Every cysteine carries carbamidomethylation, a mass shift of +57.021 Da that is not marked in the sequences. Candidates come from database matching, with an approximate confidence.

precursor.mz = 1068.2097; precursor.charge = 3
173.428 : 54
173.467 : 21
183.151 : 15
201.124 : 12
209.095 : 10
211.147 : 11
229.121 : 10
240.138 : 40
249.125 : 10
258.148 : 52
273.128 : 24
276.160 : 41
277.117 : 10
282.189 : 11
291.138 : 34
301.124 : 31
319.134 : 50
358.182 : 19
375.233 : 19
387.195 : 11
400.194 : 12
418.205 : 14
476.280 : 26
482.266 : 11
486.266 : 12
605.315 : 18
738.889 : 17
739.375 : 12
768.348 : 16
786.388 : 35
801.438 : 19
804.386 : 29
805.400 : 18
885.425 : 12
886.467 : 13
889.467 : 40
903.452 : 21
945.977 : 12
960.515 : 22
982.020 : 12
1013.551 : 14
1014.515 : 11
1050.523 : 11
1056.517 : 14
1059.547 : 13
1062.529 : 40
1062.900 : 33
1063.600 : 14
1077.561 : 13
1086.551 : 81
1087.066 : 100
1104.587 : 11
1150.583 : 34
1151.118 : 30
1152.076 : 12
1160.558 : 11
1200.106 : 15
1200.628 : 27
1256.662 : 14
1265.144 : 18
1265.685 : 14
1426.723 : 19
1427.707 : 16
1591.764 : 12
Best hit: [Acetyl]-EFVEKEVKPIAAEVDENERFPVETVEK, 35%
Fragment annotation:
173.428 : 54 none
173.467 : 21 none
183.151 : 15 int PI-CO
201.124 : 12 int TV
209.095 : 10 none
211.147 : 11 int PI
229.121 : 10 int VE
240.138 : 40 none
249.125 : 10 none
258.148 : 52 y2-H2O
273.128 : 24 none
276.160 : 41 y2
277.117 : 10 none
282.189 : 11 none
291.138 : 34 a2
301.124 : 31 b2-H2O
319.134 : 50 b2
358.182 : 19 none
375.233 : 19 y3
387.195 : 11 none
400.194 : 12 b3-H2O
418.205 : 14 b3
476.280 : 26 y4
482.266 : 11 int PIAAE
486.266 : 12 none
605.315 : 18 y5
738.889 : 17 none
739.375 : 12 none
768.348 : 16 none
786.388 : 35 none
801.438 : 19 y7
804.386 : 29 b6
805.400 : 18 none
885.425 : 12 b7-H2O
886.467 : 13 none
889.467 : 40 none
903.452 : 21 b7
945.977 : 12 y16++
960.515 : 22 none
982.020 : 12 none
1013.551 : 14 b8-H2O
1014.515 : 11 b8-NH3
1050.523 : 11 none
1056.517 : 14 none
1059.547 : 13 none
1062.529 : 40 precursor-NH3+++
1062.900 : 33 none
1063.600 : 14 none
1077.561 : 13 y19-H2O++
1086.551 : 81 y19++
1087.066 : 100 none
1104.587 : 11 y9
1150.583 : 34 y20++
1151.118 : 30 none
1152.076 : 12 none
1160.558 : 11 none
1200.106 : 15 y21++
1200.628 : 27 none
1256.662 : 14 none
1265.144 : 18 none
1265.685 : 14 none
1426.723 : 19 none
1427.707 : 16 none
1591.764 : 12 y13

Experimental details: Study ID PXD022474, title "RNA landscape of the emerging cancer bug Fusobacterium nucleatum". The sample was obtained from Fusobacterium nucleatum subsp. nucleatum ATCC 23726. Proteins were cut into peptides with trypsin. Acquisition details: instrument Orbitrap Fusion, fragmentation HCD.